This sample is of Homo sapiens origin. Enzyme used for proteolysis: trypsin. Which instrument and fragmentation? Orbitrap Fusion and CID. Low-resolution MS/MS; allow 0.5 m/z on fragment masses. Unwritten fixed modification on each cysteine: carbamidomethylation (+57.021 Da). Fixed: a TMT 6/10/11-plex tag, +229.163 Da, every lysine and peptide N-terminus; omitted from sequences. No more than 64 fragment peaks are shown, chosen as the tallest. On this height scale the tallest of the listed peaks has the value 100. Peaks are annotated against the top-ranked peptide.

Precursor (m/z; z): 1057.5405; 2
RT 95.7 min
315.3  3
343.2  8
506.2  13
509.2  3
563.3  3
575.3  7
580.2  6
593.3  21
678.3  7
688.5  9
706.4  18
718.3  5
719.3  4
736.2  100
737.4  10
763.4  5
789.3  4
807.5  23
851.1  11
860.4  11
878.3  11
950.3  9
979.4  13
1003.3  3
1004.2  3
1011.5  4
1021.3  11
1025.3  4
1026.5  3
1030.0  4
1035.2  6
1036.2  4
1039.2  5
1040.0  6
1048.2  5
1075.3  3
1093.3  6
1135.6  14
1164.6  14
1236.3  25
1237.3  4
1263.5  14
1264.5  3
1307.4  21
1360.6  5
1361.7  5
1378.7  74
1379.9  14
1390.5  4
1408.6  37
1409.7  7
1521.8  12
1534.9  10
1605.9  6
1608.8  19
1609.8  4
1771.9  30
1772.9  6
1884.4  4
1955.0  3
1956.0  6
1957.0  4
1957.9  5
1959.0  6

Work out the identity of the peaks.
ion	m/z
y4+	509.2
y5+ +A	580.2
y7+ +GV	736.2
y8+ +D	851.1
y9+ +V	950.3
y10+ +A	1021.3
y11+ +N	1135.6
y12+ +T	1236.3
y13+ +A	1307.4
y14+ +T	1408.6
y15+ +I	1521.8
y16+ +S	1608.8
y17+ +Y	1771.9
b1+ +I	343.2
b2+ +Y	506.2
b3+ +S	593.3
b4+ +I	706.4
b5+ +T	807.5
b6+ +A	878.3
b7+ +T	979.4
b9+ +NA	1164.6
b10+ +V	1263.5
b11+ +D	1378.7
b13+ +GV	1534.9
b14+ +A	1605.9
y5-NH3+	563.3
y7-H2O+	718.3
y10-H2O+	1003.3
y14-H2O+	1390.5
b3-H2O+	575.3
b4-H2O+	688.5
b5-H2O+	789.3
b6-H2O+	860.4
b11-H2O+	1360.6
a1+	315.3
a4+	678.3
y7+ isotope	737.4
y12+ isotope	1237.3
b10+ isotope	1264.5
y14+ isotope	1409.7
y16+ isotope	1609.8
y17+ isotope	1772.9

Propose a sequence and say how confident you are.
{"IYSITATNAVDGVASSCR": 0.99}

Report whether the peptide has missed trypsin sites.
Missed cleavages: none.